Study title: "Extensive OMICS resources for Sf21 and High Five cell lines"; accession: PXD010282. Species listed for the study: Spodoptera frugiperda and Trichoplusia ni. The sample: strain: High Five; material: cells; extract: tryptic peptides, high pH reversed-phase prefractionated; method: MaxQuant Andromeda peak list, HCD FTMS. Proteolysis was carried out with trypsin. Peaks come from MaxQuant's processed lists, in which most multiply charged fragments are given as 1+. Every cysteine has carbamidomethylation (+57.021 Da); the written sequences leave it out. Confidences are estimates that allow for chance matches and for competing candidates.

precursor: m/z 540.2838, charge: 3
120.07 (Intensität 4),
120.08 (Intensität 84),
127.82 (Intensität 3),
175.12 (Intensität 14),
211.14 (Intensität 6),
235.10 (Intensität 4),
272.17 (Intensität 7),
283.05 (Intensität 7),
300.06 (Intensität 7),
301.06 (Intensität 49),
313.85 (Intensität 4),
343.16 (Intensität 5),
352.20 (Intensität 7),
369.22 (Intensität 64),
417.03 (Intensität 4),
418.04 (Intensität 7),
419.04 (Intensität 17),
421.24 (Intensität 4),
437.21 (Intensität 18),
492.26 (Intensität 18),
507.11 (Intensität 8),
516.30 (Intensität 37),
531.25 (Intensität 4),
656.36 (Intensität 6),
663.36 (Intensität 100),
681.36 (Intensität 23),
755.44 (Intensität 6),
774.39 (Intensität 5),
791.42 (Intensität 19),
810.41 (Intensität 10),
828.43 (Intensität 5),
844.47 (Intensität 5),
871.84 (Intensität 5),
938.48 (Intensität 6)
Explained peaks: 175.12 = y1, 272.17 = y2, 369.22 = y3, 516.30 = y4, 663.36 = y5, 791.42 = y6, 938.48 = y7, 681.36 = b6, 828.43 = b7, 352.20 = y3-NH3, 774.39 = y6-NH3, 421.24 = b4-NH3, 810.41 = b7-H2O, 211.14 = internal PI, 343.16 = internal VQD, 120.08 = imm. F
Sequence: QPIVQDFQFFPPR
Est. probability: 0.99
PTMs: none
Mass error: -0.5 ppm
Intensity explained: 69%
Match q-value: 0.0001
Residues whose order the peaks leave open: Q1-D6